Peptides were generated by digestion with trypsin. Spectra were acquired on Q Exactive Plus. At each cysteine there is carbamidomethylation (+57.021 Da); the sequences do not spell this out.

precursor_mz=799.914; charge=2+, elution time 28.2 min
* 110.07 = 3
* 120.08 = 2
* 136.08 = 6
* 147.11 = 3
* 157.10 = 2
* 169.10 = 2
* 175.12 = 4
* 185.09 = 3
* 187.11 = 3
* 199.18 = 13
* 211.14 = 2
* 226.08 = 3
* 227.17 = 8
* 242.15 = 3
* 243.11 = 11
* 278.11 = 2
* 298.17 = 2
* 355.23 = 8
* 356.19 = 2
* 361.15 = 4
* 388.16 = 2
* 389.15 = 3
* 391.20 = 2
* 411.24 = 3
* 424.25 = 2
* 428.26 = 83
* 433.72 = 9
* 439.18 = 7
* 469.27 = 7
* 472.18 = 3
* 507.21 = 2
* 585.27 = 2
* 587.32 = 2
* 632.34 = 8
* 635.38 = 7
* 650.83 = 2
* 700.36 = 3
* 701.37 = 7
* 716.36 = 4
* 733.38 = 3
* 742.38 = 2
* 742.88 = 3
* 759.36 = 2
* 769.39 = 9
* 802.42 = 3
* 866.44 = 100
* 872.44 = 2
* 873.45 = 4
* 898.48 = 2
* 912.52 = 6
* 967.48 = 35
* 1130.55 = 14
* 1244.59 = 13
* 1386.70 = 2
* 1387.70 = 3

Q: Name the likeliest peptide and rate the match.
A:
* LLQNYTPPEDPGVR (prob. 0.99)

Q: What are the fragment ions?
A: 136.08 (imm(Y)), 157.10 (int(GV)), 175.12 (y(1)), 199.18 (a(2)), 227.17 (b(2)), 242.15 (int(LQ)), 243.11 (int(QN)), 278.11 (int(NY)), 355.23 (b(3)), 356.19 (int(LQN)), 411.24 (y(4)-NH3), 428.26 (y(4)), 433.72 (y(8)(2+)), 439.18 (int(PPED)), 469.27 (b(4)), 632.34 (b(5)), 716.36 (b(6)-NH3), 733.38 (b(6)), 769.39 (y(7)), 866.44 (y(8)), 967.48 (y(9)), 1130.55 (y(10)), 1244.59 (y(11))

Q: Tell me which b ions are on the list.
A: b2, b3, b4, b5 and b6.